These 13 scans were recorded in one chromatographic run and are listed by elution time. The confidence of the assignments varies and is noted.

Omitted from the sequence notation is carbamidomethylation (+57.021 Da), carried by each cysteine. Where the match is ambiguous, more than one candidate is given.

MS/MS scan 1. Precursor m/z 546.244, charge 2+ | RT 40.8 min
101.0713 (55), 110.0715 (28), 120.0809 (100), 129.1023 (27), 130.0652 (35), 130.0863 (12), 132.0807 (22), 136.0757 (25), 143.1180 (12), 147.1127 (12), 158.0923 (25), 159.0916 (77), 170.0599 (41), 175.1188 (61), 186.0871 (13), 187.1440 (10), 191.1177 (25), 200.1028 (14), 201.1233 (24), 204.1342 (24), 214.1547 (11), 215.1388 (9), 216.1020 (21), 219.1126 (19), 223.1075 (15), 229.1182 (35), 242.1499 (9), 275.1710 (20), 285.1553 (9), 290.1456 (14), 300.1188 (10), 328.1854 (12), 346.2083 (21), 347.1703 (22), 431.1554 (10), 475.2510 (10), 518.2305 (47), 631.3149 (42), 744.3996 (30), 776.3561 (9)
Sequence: WEDWEAAGK
Conf.: secure
PTMs: none | Intensity explained: 22% | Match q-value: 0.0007 | Observed mass: 1090.473 Da | Specificity: one end was not made by the enzyme
Marked peaks: [(147.1127, "y1"), (204.1342, "y2"), (275.1710, "y3"), (346.2083, "y4"), (475.2510, "y5"), (776.3561, "y7"), (431.1554, "b3"), (129.1023, "y1-H2O"), (130.0863, "y1-NH3"), (159.0916, "Imm-W")]

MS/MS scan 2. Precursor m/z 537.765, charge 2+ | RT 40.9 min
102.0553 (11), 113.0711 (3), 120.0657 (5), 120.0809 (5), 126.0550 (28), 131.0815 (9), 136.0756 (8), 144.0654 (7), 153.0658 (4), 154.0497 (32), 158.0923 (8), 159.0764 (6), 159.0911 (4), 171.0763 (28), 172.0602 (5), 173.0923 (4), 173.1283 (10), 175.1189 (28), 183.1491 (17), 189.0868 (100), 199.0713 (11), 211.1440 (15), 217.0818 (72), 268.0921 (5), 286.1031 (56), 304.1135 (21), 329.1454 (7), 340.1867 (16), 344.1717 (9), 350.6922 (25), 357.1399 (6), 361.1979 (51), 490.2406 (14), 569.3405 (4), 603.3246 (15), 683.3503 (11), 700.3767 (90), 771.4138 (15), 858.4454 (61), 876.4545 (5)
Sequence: SESAPLEWR
Conf.: secure
PTMs: none | Intensity explained: 81% | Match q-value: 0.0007 | Observed mass: 1073.515 Da | Specificity: one end was not made by the enzyme
Marked peaks: [(175.1189, "y1"), (361.1979, "y2"), (490.2406, "y3"), (603.3246, "y4"), (700.3767, "y5"), (350.6922, "y5^2+"), (771.4138, "y6"), (858.4454, "y7"), (217.0818, "b2"), (304.1135, "b3"), (158.0923, "y1-NH3"), (344.1717, "y2-NH3"), (683.3503, "y5-NH3"), (199.0713, "b2-H2O"), (286.1031, "b3-H2O"), (357.1399, "b4-H2O"), (189.0868, "a2"), (131.0815, "int(SA-CO)"), (159.0764, "int(SA)"), (183.1491, "int(PL-CO)"), (211.1440, "int(PL)"), (340.1867, "int(PLE)"), (102.0553, "Imm-E"), (159.0911, "Imm-W")]

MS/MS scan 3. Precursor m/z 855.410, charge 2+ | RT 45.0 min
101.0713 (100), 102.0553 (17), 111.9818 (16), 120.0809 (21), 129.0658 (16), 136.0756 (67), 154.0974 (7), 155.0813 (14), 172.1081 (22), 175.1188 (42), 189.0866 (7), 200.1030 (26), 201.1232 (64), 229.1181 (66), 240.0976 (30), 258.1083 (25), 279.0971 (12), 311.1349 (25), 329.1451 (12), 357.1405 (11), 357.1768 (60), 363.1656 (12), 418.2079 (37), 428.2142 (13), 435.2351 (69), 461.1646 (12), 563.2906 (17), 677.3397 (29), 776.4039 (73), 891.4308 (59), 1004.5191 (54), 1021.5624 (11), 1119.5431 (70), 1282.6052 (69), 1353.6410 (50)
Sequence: VEQAYDLDVNQPYR
Conf.: secure
PTMs: none | Intensity explained: 91% | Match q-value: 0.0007 | Observed mass: 1708.805 Da | Specificity: one end was not made by the enzyme
Marked peaks: [(175.1188, "y1"), (435.2351, "y3"), (563.2906, "y4"), (677.3397, "y5"), (776.4039, "y6"), (891.4308, "y7"), (1004.5191, "y8"), (1119.5431, "y9"), (1282.6052, "y10"), (1353.6410, "y11"), (229.1181, "b2"), (357.1768, "b3"), (428.2142, "b4"), (418.2079, "y3-NH3"), (201.1232, "a2"), (172.1081, "int(QA-CO)"), (200.1030, "int(QA)"), (240.0976, "int(EQ-H2O)"), (258.1083, "int(EQ)"), (279.0971, "int(YD)"), (311.1349, "int(EQA-H2O)"), (329.1451, "int(EQA)"), (363.1656, "int(QAY)"), (101.0713, "Imm-Q"), (102.0553, "Imm-E"), (136.0756, "Imm-Y")]

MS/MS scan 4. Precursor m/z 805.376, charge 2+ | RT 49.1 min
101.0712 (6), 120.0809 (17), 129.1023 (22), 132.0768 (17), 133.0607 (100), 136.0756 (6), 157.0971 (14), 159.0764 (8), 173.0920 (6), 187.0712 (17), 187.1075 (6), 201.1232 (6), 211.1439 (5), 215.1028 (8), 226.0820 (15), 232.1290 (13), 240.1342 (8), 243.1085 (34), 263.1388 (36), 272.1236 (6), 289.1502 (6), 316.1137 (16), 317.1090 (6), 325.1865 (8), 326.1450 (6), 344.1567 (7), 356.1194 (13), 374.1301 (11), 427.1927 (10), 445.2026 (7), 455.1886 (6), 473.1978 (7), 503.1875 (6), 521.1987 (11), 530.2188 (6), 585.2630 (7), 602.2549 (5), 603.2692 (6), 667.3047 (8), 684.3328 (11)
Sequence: NQTTGTVFGGGSDVGVN
Conf.: probable
PTMs: none | Intensity explained: 61% | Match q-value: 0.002 | Observed mass: 1608.737 Da | Specificity: one end was not made by the enzyme
Marked peaks: [(133.0607, "y1"), (232.1290, "y2"), (289.1502, "y3"), (243.1085, "b2"), (344.1567, "b3"), (445.2026, "b4"), (603.2692, "b6"), (215.1028, "y2-NH3"), (272.1236, "y3-NH3"), (226.0820, "b2-NH3"), (326.1450, "b3-H2O"), (427.1927, "b4-H2O"), (585.2630, "b6-H2O"), (684.3328, "b7-H2O"), (129.1023, "int(VG-CO)"), (157.0971, "int(VG)"), (159.0764, "int(TG)"), (201.1232, "int(TV)"), (317.1090, "int(GGSD)"), (101.0712, "Imm-Q"), (120.0809, "Imm-F")]

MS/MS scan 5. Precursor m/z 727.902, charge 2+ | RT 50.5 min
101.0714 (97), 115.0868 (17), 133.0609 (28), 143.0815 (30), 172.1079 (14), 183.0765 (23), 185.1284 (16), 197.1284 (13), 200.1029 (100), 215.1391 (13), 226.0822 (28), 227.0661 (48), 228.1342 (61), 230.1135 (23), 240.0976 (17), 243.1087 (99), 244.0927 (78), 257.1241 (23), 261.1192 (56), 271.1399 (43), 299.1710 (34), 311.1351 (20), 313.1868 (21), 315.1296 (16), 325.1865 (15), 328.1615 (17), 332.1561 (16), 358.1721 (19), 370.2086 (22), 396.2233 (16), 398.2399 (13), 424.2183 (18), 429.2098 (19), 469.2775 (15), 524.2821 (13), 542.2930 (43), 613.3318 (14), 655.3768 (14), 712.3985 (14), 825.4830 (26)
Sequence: LTQQAIAVVQAAQN
Conf.: secure
PTMs: none | Intensity explained: 59% | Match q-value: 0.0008 | Observed mass: 1453.789 Da | Specificity: one end was not made by the enzyme
Marked peaks: [(133.0609, "y1"), (261.1192, "y2"), (332.1561, "y3"), (215.1391, "b2"), (542.2930, "b5"), (655.3768, "b6"), (825.4830, "b8"), (243.1087, "y2-H2O"), (244.0927, "y2-NH3"), (315.1296, "y3-NH3"), (197.1284, "b2-H2O"), (325.1865, "b3-H2O"), (524.2821, "b5-H2O"), (271.1399, "int(QAA)"), (299.1710, "int(VQA)"), (313.1868, "int(QAI)"), (328.1615, "int(QQA)"), (358.1721, "int(TQQ)"), (370.2086, "int(VQAA)"), (398.2399, "int(AVVQ)"), (429.2098, "int(TQQA)"), (101.0714, "Imm-Q")]

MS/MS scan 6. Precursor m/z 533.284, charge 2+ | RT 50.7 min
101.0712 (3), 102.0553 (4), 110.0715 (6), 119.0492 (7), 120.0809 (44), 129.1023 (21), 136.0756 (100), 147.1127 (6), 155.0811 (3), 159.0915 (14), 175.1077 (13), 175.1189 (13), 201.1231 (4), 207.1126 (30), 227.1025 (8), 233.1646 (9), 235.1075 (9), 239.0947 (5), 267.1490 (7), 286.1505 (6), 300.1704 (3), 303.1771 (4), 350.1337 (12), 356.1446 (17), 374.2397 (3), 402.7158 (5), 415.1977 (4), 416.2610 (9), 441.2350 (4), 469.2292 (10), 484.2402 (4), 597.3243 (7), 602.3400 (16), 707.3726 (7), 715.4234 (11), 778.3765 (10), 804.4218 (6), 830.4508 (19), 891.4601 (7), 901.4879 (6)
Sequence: YADLWLQR picked at isotope +1
Conf.: secure
PTMs: none | Intensity explained: 54% | Observed mass: 1064.553 Da (M+1 peak)
Marked peaks: [(175.1189, "y1"), (303.1771, "y2"), (416.2610, "y3"), (602.3400, "y4"), (715.4234, "y5"), (830.4508, "y6"), (901.4879, "y7"), (235.1075, "b2"), (350.1337, "b3"), (286.1505, "y2-NH3"), (207.1126, "a2"), (300.1704, "int(LW)"), (415.1977, "int(DLW)"), (101.0712, "Imm-Q"), (136.0756, "Imm-Y"), (159.0915, "Imm-W")]

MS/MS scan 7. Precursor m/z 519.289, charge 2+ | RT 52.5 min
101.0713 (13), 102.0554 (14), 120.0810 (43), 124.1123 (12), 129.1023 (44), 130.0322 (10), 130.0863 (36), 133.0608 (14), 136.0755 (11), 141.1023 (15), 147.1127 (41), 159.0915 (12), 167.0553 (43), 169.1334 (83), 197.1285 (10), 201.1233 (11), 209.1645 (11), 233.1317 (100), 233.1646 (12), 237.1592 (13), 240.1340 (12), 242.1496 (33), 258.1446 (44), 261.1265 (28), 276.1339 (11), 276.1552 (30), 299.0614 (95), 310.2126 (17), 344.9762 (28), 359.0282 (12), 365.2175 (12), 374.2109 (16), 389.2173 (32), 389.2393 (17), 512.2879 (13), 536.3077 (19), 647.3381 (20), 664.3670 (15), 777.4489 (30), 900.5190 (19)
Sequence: unassigned
Observed mass: 1036.563 Da

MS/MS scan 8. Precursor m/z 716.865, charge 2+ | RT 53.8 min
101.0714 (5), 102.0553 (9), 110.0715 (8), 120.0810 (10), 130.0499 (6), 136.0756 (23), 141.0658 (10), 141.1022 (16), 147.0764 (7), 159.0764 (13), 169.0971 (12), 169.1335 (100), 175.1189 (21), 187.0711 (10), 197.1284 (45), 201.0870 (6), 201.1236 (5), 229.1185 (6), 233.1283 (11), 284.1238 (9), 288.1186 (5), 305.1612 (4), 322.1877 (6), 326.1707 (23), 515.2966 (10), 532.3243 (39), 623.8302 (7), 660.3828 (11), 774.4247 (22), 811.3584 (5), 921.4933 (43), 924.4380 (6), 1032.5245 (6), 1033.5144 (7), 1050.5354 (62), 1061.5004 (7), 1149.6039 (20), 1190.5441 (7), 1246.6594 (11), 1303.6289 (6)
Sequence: GEPVEFNQPLFR
Conf.: secure
PTMs: none | Intensity explained: 79% | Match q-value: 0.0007 | Observed mass: 1431.715 Da | Specificity: one end was not made by the enzyme
Marked peaks: [(175.1189, "y1"), (322.1877, "y2"), (532.3243, "y4"), (660.3828, "y5"), (774.4247, "y6"), (921.4933, "y7"), (1050.5354, "y8"), (1149.6039, "y9"), (1246.6594, "y10"), (623.8302, "y10^2+"), (187.0711, "b2"), (284.1238, "b3"), (305.1612, "y2-NH3"), (515.2966, "y4-NH3"), (1032.5245, "y8-H2O"), (1033.5144, "y8-NH3"), (159.0764, "a2"), (169.1335, "int(PV-CO)"), (197.1284, "int(PV)"), (201.1236, "int(VE-CO)"), (229.1185, "int(VE)"), (326.1707, "int(EPV)"), (101.0714, "Imm-Q"), (102.0553, "Imm-E"), (120.0810, "Imm-F")]

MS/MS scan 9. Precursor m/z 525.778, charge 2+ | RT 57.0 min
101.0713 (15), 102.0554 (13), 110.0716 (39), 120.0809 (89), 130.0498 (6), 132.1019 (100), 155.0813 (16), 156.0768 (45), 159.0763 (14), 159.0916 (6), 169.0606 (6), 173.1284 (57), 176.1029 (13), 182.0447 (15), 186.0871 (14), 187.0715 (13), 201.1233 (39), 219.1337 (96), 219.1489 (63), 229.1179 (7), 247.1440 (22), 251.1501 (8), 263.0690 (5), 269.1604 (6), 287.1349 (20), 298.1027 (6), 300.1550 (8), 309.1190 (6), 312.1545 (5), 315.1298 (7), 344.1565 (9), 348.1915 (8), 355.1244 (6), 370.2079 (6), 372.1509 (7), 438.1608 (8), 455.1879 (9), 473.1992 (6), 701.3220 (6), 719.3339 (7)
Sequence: FVTGQGEISL
Conf.: secure
PTMs: none | Intensity explained: 67% | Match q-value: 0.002 | Observed mass: 1049.541 Da | Specificity: one end was not made by the enzyme
Marked peaks: [(132.1019, "y1"), (219.1337, "y2"), (247.1440, "b2"), (348.1915, "b3"), (719.3339, "b7"), (201.1233, "y2-H2O"), (701.3220, "b7-H2O"), (219.1489, "a2"), (159.0763, "int(TG)"), (169.0606, "int(GE-H2O)"), (186.0871, "int(GQ)"), (187.0715, "int(GE)"), (287.1349, "int(TGQ)"), (300.1550, "int(GEI)"), (315.1298, "int(QGE)"), (344.1565, "int(TGQG)"), (372.1509, "int(GQGE)"), (101.0713, "Imm-Q"), (102.0554, "Imm-E"), (120.0809, "Imm-F")]

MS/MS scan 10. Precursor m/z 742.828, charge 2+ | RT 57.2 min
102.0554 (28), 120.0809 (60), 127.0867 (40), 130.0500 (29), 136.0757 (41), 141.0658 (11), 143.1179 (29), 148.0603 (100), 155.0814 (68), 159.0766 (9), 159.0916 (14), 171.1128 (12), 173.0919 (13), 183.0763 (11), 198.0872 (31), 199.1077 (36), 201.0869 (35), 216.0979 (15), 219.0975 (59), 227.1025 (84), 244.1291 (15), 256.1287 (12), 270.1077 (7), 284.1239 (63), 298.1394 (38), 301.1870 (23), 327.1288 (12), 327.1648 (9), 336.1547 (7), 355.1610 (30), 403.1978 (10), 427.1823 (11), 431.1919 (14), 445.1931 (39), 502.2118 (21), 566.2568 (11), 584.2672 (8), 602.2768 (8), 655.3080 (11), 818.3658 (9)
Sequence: ASGIGDTAYFGPEAE
Conf.: secure
PTMs: none | Intensity explained: 89% | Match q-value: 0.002 | Observed mass: 1483.641 Da | Specificity: one end was not made by the enzyme
Marked peaks: [(148.0603, "y1"), (219.0975, "y2"), (445.1931, "y4"), (502.2118, "y5"), (159.0766, "b2"), (216.0979, "b3"), (602.2768, "b7"), (130.0500, "y1-H2O"), (201.0869, "y2-H2O"), (427.1823, "y4-H2O"), (141.0658, "b2-H2O"), (198.0872, "b3-H2O"), (584.2672, "b7-H2O"), (655.3080, "b8-H2O"), (818.3658, "b9-H2O"), (127.0867, "int(GP-CO)"), (143.1179, "int(GI-CO)"), (155.0814, "int(GP)"), (171.1128, "int(GI)"), (173.0919, "int(TA)"), (199.1077, "int(PE-CO)"), (227.1025, "int(PE)"), (284.1239, "int(GPE)"), (298.1394, "int(PEA)"), (336.1547, "int(TAY)"), (355.1610, "int(GPEA)"), (431.1919, "int(FGPE)"), (102.0554, "Imm-E"), (120.0809, "Imm-F"), (136.0757, "Imm-Y")]

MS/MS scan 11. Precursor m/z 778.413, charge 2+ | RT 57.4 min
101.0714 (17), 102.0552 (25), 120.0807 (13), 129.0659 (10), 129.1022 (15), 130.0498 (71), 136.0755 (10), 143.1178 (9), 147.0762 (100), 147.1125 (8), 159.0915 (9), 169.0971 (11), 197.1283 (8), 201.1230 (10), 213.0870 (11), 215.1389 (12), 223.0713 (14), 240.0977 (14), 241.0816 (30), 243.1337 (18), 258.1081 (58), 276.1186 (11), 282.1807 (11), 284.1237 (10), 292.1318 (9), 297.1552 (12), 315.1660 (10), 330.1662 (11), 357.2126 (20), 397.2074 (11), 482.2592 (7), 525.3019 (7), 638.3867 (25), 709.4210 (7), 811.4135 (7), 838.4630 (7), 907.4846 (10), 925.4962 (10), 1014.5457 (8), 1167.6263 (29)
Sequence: KLDPAIAESLELEQ
Conf.: secure
PTMs: none | Intensity explained: 75% | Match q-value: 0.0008 | Observed mass: 1554.811 Da | Specificity: one end was not made by the enzyme
Marked peaks: [(147.0762, "y1"), (276.1186, "y2"), (357.2126, "b3"), (525.3019, "b5"), (638.3867, "b6"), (709.4210, "b7"), (838.4630, "b8"), (925.4962, "b9"), (1167.6263, "b11"), (129.0659, "y1-H2O"), (130.0498, "y1-NH3"), (258.1081, "y2-H2O"), (907.4846, "b9-H2O"), (169.0971, "int(PA)"), (201.1230, "int(SL)"), (213.0870, "int(DP)"), (215.1389, "int(LE-CO)"), (243.1337, "int(LE)"), (282.1807, "int(PAI)"), (284.1237, "int(DPA)"), (330.1662, "int(ESL)"), (397.2074, "int(LDPA)"), (482.2592, "int(PAIAE)"), (101.0714, "Imm-Q"), (102.0552, "Imm-E")]

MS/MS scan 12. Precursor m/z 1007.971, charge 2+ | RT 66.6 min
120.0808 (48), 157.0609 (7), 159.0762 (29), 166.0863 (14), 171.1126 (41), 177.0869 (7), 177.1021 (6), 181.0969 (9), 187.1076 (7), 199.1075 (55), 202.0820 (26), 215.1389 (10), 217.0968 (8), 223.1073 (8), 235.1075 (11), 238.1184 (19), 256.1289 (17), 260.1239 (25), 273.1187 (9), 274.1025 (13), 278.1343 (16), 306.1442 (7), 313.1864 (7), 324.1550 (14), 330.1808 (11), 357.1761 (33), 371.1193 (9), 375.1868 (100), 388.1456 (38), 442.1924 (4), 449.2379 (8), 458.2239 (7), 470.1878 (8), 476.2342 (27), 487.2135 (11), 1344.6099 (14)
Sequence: NSADVSTVNSGGVFGFTPTGT
Conf.: probable
PTMs: none | Intensity explained: 82% | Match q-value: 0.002 | Observed mass: 2013.927 Da | Specificity: one end was not made by the enzyme
Marked peaks: [(177.0869, "y2"), (278.1343, "y3"), (375.1868, "y4"), (476.2342, "y5"), (202.0820, "b2"), (273.1187, "b3"), (388.1456, "b4"), (487.2135, "b5"), (159.0762, "y2-H2O"), (260.1239, "y3-H2O"), (357.1761, "y4-H2O"), (458.2239, "y5-H2O"), (371.1193, "b4-NH3"), (470.1878, "b5-NH3"), (171.1126, "int(TP-CO)"), (181.0969, "int(TP-H2O)"), (187.1076, "int(VS)"), (199.1075, "int(TP)"), (238.1184, "int(PTG-H2O)"), (256.1289, "int(PTG)"), (274.1025, "int(SAD)"), (306.1442, "int(GFT)"), (120.0808, "Imm-F")]

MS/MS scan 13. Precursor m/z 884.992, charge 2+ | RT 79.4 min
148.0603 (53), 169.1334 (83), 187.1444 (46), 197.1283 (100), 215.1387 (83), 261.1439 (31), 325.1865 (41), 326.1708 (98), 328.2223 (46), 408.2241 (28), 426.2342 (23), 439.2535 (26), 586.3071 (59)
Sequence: TIILMSPVQTVPVELE
Conf.: probable
PTMs: none | Intensity explained: 85% | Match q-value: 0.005 | Observed mass: 1767.969 Da | Specificity: one end was not made by the enzyme
Marked peaks: [(148.0603, "y1"), (261.1439, "y2"), (586.3071, "y5"), (215.1387, "b2"), (328.2223, "b3"), (197.1283, "b2-H2O"), (187.1444, "a2"), (325.1865, "int(PVQ)"), (326.1708, "int(PVE)"), (426.2342, "int(PVQT)"), (439.2535, "int(PVEL)")]

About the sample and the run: Organism(s): Synechococcus elongatus PCC 7942 = FACHB-805. Isolated thylakoid membranes digested in-solution with trypsin (Rapigest, ammonium bicarbonate), C18 StageTip desalting; nanoLC-MS/MS on a Q Exactive in data-dependent top-10 mode; label-free quantification in Progenesis QI. Protease used: trypsin. Instrument | Q Exactive.